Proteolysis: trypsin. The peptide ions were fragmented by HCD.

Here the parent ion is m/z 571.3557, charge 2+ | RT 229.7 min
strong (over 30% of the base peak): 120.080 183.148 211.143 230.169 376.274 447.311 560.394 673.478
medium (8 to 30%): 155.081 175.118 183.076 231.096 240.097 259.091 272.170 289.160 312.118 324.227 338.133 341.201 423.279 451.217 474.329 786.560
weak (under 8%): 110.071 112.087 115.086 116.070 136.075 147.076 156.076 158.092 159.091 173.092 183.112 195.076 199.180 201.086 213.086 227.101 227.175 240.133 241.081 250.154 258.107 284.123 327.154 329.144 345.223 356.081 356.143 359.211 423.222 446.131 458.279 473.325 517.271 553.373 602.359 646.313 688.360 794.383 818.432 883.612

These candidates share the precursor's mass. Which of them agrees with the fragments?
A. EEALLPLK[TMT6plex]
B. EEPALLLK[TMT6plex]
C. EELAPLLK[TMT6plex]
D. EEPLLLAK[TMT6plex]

D, i.e. EEPLLLAK[TMT6plex]. Count of matched b and y ions: 3 for A, 5 for B, 3 for C and 8 for D.

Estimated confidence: 0.99
Peak labels: 447.311 (y(2)) | 560.394 (y(3)) | 376.274 (y(1)) | 183.148 (internal PL-CO) | 211.143 (internal PL) | 673.478 (y(4)) | 230.169 (whole tag) | 338.133 (b(3)-H2O) | 324.227 (internal PLL) | 259.091 (b(2)) | 231.096 (a(2)) | 786.560 (y(5)) | 451.217 (b(4)-H2O) | 241.081 (b(2)-H2O) | 883.612 (y(6)) | 199.180 (internal LL-CO) | 356.143 (b(3)) | 227.175 (internal LL) | 227.101 (internal EP)